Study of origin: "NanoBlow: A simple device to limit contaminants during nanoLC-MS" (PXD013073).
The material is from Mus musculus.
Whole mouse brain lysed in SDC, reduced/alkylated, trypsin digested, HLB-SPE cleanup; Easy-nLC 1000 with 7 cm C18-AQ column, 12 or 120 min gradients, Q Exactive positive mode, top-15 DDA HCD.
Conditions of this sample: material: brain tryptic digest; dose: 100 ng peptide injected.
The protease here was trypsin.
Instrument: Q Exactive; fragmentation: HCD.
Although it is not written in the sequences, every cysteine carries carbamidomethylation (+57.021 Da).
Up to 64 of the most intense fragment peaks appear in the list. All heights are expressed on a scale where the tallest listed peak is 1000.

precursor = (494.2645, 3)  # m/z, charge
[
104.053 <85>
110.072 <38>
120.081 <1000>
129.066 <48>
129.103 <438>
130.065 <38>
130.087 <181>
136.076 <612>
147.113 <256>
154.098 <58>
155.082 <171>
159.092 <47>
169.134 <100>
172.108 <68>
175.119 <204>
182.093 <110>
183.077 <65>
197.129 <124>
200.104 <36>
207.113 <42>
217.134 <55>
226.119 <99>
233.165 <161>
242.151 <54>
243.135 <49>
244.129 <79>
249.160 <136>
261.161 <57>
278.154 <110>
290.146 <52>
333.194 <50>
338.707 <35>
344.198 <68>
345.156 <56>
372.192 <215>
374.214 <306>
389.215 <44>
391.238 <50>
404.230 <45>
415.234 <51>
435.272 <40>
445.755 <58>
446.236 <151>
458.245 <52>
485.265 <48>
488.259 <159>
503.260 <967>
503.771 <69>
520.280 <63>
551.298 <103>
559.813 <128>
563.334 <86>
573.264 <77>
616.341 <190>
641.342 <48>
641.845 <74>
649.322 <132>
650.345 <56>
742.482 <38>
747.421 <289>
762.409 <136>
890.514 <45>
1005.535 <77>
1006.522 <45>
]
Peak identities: [(104.053, "Imm-M"), (129.103, "y(1)-H2O"), (130.087, "y(1)-NH3"), (136.076, "Imm-Y"), (147.113, "y(1)"), (172.108, "a(2)"), (182.093, "b(2)-H2O"), (183.077, "b(2)-NH3"), (200.104, "b(2)"), (243.135, "LE internal"), (244.129, "DK internal"), (278.154, "y(2)"), (345.156, "b(3)-H2O"), (374.214, "y(3)-NH3"), (391.238, "y(3)"), (445.755, "y(7)++"), (458.245, "b(4)-H2O"), (485.265, "LEEL internal"), (488.259, "prec-H2O+++"), (520.280, "y(4)"), (551.298, "y(9)-NH3++"), (559.813, "y(9)++"), (573.264, "b(5)-H2O"), (641.342, "y(10)++"), (641.845, "y(10)++ isotope"), (649.322, "y(5)"), (762.409, "y(6)"), (1005.535, "y(8)")]
Sequences that fit:
1. QAYIDKLEELMK 0.99
Modifications: none
Chemical formula: C66H109N15O21S
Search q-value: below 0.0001
Protein's organism: Mus musculus
Neutral mass: 1479.772 Da
Order not fixed by the main ion series: Q1-A2